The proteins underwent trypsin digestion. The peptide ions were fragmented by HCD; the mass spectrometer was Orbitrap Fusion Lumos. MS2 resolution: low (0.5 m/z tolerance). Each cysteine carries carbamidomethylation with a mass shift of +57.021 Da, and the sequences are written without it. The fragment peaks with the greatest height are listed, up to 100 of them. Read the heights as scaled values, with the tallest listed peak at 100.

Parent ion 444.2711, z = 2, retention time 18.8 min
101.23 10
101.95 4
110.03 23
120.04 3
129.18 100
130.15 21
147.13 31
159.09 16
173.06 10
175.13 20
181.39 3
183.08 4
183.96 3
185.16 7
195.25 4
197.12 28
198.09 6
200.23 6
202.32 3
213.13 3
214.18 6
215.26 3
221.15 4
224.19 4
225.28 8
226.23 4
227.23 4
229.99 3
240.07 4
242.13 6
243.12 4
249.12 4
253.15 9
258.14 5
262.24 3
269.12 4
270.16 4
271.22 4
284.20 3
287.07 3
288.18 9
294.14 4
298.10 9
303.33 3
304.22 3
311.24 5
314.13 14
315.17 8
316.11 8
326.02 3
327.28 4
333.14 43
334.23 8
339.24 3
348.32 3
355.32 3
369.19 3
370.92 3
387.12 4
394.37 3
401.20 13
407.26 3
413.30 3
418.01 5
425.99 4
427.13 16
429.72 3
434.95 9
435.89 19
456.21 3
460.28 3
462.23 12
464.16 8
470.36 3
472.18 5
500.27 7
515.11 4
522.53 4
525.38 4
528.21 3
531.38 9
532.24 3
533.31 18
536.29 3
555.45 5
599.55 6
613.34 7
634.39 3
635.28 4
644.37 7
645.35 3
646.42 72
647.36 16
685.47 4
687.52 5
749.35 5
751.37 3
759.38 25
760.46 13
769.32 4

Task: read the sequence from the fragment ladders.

The neutral mass of the precursor (m/z 444.2711, 2+) is 886.528 Da.

The y series is read from the C-terminus and starts from water plus a proton (19.018):
y1 147.13: +128.11 = K/Q
y2 333.14: +186.01 = W
y3 462.23: +129.09 = E
y4 533.31: +71.08 = A
y5 646.42: +113.11 = L/I
y6 759.38: +112.96 = L/I
What remains between the final y ion and the whole peptide (MH+)? 128.15 = K/Q

The b-ion series, read from the N-terminus, with a start of 1.007 (one proton):
b2 242.13: +241.12 = perhaps K/Q + L/I (order unknown)
b3 355.32: +113.19 = L/I
b5 555.45: +200.13 = perhaps A + E, or L/I + S, or T + V (order unknown)
Step from the final b ion to the whole peptide (MH+ - H2O): 314.07 = perhaps K/Q + W (order unknown)

The spectrum is assigned to KILAEWK, calculated mass 886.528 Da. The masses do not tell L from I or K from Q, so that choice is not read from the ladders.

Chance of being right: 99%
Fragment matches: 101.23 = a(1)+ | 129.18 = y(1)-H2O+ | 147.13 = y(1)+ | 159.09 = immonium W | 214.18 = a(2)+ | 224.19 = b(2)-H2O+ | 225.28 = b(2)-NH3+ | 242.13 = b(2)+ | 327.28 = a(3)+ | 333.14 = y(2)+ | 355.32 = b(3)+ | 462.23 = y(3)+ | 533.31 = y(4)+ | 555.45 = b(5)+ | 646.42 = y(5)+ | 647.36 = y(5)+ isotope | 759.38 = y(6)+ | 760.46 = y(6)+ isotope